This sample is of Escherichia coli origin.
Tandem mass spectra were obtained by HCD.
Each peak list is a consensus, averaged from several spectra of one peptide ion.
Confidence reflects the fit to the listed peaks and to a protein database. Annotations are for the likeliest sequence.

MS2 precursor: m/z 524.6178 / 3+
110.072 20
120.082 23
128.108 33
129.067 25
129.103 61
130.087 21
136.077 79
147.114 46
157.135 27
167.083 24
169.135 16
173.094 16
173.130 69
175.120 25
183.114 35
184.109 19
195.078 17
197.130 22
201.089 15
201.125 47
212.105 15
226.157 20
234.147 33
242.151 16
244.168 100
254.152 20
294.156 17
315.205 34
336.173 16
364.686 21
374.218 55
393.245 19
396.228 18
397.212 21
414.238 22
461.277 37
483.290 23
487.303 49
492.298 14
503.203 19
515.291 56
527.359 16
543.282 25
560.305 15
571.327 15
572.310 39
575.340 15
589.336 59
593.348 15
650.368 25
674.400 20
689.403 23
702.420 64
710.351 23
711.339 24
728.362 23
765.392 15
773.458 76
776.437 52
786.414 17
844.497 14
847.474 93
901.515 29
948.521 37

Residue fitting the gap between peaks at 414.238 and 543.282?
Delta = 129.044; match: glutamate (E) (residue mass 129.043).

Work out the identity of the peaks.
| m/z | ion |
|---|---|
| 147.114 | y1 |
| 234.147 | y2 |
| 461.277 | y4 |
| 589.336 | y5 |
| 702.420 | y6 |
| 773.458 | y7 |
| 844.497 | y8 |
| 901.515 | y9 |
| 515.291 | y10++ |
| 414.238 | b4 |
| 543.282 | b5 |
| 728.362 | b7 |
| 129.103 | y1-H2O |
| 130.087 | y1-NH3 |
| 571.327 | y5-H2O |
| 572.310 | y5-NH3 |
| 212.105 | b2-H2O |
| 396.228 | b4-H2O |
| 397.212 | b4-NH3 |
| 710.351 | b7-H2O |
| 711.339 | b7-NH3 |
| 315.205 | a3 |

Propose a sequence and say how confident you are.
QTLAEQGAALQNLSK [firm]

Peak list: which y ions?
y1, y2, y4, y5, y6, y7, y8, y9 and y10.

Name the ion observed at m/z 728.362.
The peak at m/z 728.362 is assigned to b7, which represents the first 7 residues (QTLAEQG), charge 1+.